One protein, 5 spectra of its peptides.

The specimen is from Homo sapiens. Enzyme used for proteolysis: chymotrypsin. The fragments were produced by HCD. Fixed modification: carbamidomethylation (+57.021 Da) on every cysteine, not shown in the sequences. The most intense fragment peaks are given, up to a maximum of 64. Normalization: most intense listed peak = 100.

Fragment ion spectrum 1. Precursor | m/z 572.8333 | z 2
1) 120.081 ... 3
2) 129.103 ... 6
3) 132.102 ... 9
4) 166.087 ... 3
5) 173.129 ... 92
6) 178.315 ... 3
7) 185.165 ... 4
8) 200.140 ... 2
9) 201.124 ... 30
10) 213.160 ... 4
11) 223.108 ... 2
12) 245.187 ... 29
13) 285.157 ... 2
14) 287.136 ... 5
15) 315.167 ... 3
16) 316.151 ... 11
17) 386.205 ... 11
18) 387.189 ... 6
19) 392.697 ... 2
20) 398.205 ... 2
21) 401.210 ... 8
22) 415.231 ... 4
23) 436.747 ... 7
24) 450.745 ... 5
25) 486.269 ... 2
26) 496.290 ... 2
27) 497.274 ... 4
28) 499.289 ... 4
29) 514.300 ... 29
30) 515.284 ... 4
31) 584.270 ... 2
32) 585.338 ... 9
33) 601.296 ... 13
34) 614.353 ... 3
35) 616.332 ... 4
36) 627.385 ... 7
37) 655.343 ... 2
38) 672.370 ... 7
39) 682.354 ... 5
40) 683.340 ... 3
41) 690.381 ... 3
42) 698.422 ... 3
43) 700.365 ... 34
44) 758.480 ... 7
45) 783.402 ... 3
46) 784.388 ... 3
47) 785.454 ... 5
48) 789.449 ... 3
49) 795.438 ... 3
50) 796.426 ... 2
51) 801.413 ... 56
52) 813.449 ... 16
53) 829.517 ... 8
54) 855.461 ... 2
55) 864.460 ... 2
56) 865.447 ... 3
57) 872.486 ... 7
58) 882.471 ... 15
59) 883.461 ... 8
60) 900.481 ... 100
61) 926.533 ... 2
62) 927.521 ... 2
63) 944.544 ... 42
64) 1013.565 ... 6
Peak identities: 132.102 (y1 +L); 245.187 (y2 +I); 758.480 (y7); 829.517 (y8 +A); 944.544 (y9 +D); 201.124 (b2 +SI); 316.151 (b3 +D); 387.189 (b4 +A); 515.284 (b5 +K); 616.332 (b6 +T); 801.413 (b8 +GQ); 401.210 (b8++); 900.481 (b9 +V); 450.745 (b9++); 1013.565 (b10 +I); 926.533 (y9-H2O); 927.521 (y9-NH3); 497.274 (b5-H2O); 655.343 (b7-H2O); 783.402 (b8-H2O); 784.388 (b8-NH3); 392.697 (b8-NH3++); 882.471 (b9-H2O); 883.461 (b9-NH3); 173.129 (a2); 872.486 (a9); 185.165 (int(VI-CO)); 200.140 (int(AK)); 213.160 (int(VI)); 285.157 (int(GQV)); 287.136 (int(TGQ)); 315.167 (int(DAK)); 386.205 (int(TGQV)); 415.231 (int(KTGQ))
Interpretation: SIDAKTGQVIL
Chance of being right: 99%

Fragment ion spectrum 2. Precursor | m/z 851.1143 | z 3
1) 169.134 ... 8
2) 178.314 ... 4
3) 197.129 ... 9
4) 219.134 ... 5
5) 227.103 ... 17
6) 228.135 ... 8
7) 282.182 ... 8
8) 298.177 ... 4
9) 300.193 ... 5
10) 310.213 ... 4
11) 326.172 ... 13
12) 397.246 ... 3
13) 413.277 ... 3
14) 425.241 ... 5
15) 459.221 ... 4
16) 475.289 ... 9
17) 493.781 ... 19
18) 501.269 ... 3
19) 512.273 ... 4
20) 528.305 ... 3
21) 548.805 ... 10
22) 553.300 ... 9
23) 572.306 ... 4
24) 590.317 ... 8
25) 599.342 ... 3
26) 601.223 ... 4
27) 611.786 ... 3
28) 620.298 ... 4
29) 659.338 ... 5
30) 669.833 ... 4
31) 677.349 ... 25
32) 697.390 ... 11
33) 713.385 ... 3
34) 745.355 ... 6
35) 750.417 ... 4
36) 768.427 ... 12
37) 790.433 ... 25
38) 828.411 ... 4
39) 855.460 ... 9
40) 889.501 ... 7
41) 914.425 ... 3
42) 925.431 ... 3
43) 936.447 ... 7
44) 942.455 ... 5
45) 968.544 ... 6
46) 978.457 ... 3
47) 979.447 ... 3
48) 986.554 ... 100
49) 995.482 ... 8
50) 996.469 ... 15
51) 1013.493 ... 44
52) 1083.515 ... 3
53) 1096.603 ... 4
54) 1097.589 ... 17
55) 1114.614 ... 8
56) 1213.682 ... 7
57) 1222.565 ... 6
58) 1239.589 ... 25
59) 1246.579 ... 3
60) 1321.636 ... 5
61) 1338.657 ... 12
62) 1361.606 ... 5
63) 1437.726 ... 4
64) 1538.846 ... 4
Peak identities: 219.134 (y2 +SL); 475.289 (y5 +GKA); 590.317 (y6 +D); 677.349 (y7 +S); 790.433 (y8 +L); 889.501 (y9 +V); 986.554 (y10 +P); 493.781 (y10++); 1114.614 (y11 +Q); 1213.682 (y12 +V); 1538.846 (y15 +PEV); 300.193 (b3 +VSL); 413.277 (b4 +L); 528.305 (b5 +D); 599.342 (b6 +A); 713.385 (b7 +N); 828.411 (b8 +D); 942.455 (b9 +N); 1013.493 (b10 +A); 1239.589 (b12 +PE); 1338.657 (b13 +V); 1437.726 (b14 +V); 572.306 (y6-H2O); 659.338 (y7-H2O); 968.544 (y10-H2O); 1096.603 (y11-H2O); 1097.589 (y11-NH3); 548.805 (y11-H2O++); 282.182 (b3-H2O); 925.431 (b9-NH3); 995.482 (b10-H2O); 996.469 (b10-NH3); 1222.565 (b12-NH3); 1321.636 (b13-NH3); 169.134 (int(PV-CO)); 197.129 (int(PV)); 227.103 (int(PE)); 228.135 (int(VQ)); 310.213 (int(PVL)); 326.172 (int(PEV)); 397.246 (int(PVLS)); 425.241 (int(PEVV)); 512.273 (int(PVLSD)); 553.300 (int(PEVVQ))
Interpretation: VSLLDANDNAPEVVQPVLSDGKASL
Chance of being right: 99%

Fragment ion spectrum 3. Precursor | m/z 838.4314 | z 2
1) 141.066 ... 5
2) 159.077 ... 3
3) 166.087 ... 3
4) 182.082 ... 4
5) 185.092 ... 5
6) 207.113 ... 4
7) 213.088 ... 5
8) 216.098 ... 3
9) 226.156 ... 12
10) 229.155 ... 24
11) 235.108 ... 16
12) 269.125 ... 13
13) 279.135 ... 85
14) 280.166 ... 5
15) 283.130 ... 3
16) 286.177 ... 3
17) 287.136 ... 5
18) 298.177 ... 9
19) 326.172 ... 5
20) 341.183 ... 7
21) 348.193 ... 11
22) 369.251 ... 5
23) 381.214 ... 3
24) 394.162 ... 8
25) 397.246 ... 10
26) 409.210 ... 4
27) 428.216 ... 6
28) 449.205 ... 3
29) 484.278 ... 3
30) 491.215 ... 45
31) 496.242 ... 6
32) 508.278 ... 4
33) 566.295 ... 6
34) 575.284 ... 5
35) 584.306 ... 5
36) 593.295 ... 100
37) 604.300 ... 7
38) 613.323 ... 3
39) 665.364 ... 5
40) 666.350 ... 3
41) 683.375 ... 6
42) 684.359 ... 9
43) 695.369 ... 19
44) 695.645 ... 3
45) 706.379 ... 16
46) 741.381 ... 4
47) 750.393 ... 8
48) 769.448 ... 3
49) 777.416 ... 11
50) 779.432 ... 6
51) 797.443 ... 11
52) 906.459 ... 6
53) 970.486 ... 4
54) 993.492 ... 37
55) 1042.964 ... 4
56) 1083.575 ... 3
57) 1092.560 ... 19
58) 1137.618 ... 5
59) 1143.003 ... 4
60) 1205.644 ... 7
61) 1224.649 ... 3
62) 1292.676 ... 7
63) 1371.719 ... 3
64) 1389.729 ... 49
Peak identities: 166.087 (y1 +F); 496.242 (y4 +KDS); 593.295 (y5 +P); 706.379 (y6 +L); 777.416 (y7 +A); 906.459 (y8 +E); 993.492 (y9 +S); 1092.560 (y10 +V); 1205.644 (y11 +L); 1292.676 (y12 +S); 1389.729 (y13 +P); 695.369 (y13++); 159.077 (b2 +AS); 287.136 (b3 +Q); 584.306 (b6 +PSL); 683.375 (b7 +V); 970.486 (b10 +SEA); 1083.575 (b11 +L); 235.108 (y2-H2O); 575.284 (y5-H2O); 1371.719 (y13-H2O); 750.393 (y14-H2O++); 141.066 (b2-H2O); 269.125 (b3-H2O); 566.295 (b6-H2O); 665.364 (b7-H2O); 666.350 (b7-NH3); 185.092 (int(PS)); 216.098 (int(SQ)); 226.156 (int(PK)); 280.166 (int(PSL-H2O)); 298.177 (int(PSL)); 341.183 (int(PKD)); 397.246 (int(PSLV)); 428.216 (int(PKDS)); 484.278 (int(PSLVS)); 613.323 (int(PSLVSE))
Interpretation: ASQPSLVSEALPKDSF
Chance of being right: 99%

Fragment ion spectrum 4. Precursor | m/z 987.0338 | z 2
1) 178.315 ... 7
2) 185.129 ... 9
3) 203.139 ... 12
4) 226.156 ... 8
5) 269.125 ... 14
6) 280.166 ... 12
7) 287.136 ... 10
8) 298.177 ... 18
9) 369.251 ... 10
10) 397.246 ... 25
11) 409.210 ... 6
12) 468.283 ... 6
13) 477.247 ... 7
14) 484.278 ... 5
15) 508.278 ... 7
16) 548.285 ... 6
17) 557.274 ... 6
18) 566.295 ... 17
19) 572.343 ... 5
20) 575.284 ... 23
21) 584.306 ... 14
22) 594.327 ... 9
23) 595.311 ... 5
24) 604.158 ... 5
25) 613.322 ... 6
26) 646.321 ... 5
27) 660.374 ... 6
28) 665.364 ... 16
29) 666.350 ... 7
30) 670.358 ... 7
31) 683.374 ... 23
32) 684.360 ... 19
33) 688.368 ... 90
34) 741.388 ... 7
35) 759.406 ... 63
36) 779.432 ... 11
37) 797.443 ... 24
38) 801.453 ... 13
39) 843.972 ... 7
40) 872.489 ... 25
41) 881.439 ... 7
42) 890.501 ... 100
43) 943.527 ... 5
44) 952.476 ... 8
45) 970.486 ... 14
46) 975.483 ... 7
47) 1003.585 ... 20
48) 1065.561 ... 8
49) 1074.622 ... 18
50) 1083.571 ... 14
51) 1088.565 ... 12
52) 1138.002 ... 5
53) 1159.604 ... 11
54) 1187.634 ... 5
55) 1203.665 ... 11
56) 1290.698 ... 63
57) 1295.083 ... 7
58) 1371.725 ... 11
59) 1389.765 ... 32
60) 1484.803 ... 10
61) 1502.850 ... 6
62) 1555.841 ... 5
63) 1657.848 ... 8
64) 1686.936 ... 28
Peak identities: 203.139 (y2 +AL); 890.501 (y8); 1003.585 (y9 +L); 1074.622 (y10 +A); 1203.665 (y11 +E); 1290.698 (y12 +S); 1389.765 (y13 +V); 1502.850 (y14 +L); 1686.936 (y16 +PS); 843.972 (y16++); 287.136 (b3 +ASQ); 584.306 (b6 +PSL); 683.374 (b7 +V); 970.486 (b10 +SEA); 1083.571 (b11 +L); 1657.848 (b16); 185.129 (y2-H2O); 872.489 (y8-H2O); 269.125 (b3-H2O); 566.295 (b6-H2O); 666.350 (b7-NH3); 881.439 (b9-H2O); 952.476 (b10-H2O); 1065.561 (b11-H2O); 226.156 (int(PK)); 280.166 (int(PSL-H2O)); 298.177 (int(PSL)); 397.246 (int(PSLV)); 484.278 (int(PSLVS)); 575.284 (int(PKDSF)); 613.322 (int(PSLVSE)); 688.368 (int(PKDSFI))
Interpretation: ASQPSLVSEALPKDSFIAL
Chance of being right: 99%

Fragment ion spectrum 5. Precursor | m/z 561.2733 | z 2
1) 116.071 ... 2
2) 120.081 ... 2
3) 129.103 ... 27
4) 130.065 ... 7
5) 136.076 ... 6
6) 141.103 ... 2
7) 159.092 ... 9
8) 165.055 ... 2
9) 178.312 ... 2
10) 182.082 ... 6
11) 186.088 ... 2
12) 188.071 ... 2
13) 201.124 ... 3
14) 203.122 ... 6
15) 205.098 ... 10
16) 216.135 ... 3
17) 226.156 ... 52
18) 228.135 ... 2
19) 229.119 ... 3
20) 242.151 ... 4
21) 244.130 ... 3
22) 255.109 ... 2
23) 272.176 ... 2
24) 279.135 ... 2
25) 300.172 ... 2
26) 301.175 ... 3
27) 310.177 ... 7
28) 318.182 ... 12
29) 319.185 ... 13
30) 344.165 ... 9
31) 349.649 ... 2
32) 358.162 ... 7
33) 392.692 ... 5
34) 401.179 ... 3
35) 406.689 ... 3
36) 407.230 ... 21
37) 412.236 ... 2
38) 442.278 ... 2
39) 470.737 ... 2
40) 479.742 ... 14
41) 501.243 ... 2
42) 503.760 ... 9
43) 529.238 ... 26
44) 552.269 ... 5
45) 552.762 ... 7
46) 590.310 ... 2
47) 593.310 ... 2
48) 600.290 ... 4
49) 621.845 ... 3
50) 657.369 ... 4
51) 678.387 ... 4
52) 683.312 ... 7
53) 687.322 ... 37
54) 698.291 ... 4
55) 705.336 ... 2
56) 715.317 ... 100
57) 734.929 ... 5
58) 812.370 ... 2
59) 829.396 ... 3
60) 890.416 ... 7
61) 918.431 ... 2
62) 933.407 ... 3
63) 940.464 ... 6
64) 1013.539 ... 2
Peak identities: 182.082 (y1 +Y); 310.177 (y2 +K); 407.230 (y3 +P); 593.310 (y4 +W); 503.760 (y7++ +REQ); 401.179 (b3 +DRE); 529.238 (b4 +Q); 715.317 (b5 +W); 358.162 (b5++); 812.370 (b6 +P); 406.689 (b6++); 940.464 (b7 +K); 470.737 (b7++); 255.109 (b2-NH3); 698.291 (b5-NH3); 349.649 (b5-NH3++); 501.243 (a4); 687.322 (a5); 552.269 (parent-H2O++); 552.762 (parent-NH3++); 226.156 (int(PK)); 412.236 (int(WPK)); 600.290 (int(REQW)); 136.076 (Y immonium); 159.092 (W immonium)
Interpretation: DREQWPKY
Chance of being right: 99%

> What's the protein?
Protocadherin-12 (PCDH12, Q9NPG4).

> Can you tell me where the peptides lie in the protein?
SIDAKTGQVIL (296-306), ASQPSLVSEALPKDSF (357-372), ASQPSLVSEALPKDSFIAL (357-375), DREQWPKY (419-426), VSLLDANDNAPEVVQPVLSDGKASL (553-577).

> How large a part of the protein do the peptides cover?
Coverage 5% (63/1184 residues).